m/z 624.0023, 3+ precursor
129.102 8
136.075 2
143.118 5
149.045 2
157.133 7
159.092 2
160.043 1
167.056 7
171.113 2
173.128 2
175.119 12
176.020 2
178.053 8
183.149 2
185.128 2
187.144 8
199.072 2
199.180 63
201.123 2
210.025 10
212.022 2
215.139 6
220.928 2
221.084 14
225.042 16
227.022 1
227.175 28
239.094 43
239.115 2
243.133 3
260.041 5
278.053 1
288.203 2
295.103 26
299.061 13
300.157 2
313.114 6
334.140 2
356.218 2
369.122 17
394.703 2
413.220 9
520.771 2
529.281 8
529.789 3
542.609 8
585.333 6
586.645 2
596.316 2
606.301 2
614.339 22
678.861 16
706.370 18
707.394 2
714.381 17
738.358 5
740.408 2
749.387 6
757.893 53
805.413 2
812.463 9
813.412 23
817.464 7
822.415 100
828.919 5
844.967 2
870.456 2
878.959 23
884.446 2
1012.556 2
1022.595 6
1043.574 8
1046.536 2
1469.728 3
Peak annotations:
ion	m/z
y1+ +R	175.12
y9++	529.28
y11++ +GI	614.34
y12++ +E	678.86
y13++ +A	714.38
y14++ +S	757.89
y15++ +E	822.42
y16++ +L	878.96
b2+ +LL	227.18
b3+ +E	356.22
y9-NH3++	520.77
y14-NH3++	749.39
y15-H2O++	813.41
a2+	199.18
int GI-CO	143.12
int IA-CO	157.13
int GI	171.11
int IA	185.13
int LE-CO	215.14
int LE	243.13
int EGI	300.16
immonium Y	136.08
Top hit: LLESAEGIHYIAQGGRR
P(correct): 0.99
Chemical formula: C81H132N26O25
Theoretical neutral mass: 1868.9857 Da
Precursor error: -0.3 ppm
Matched intensity: 56%
Cleavages seen: 8 of 16
Order not fixed by the main ion series: G7-I8, H9-R16

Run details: organism=Pseudomonas aeruginosa PAO1. Recorded for this sample: strain: PAO1; material: cell lysate; medium: iron-starvation medium. Protease for the digest: trypsin. Measured on Q Exactive.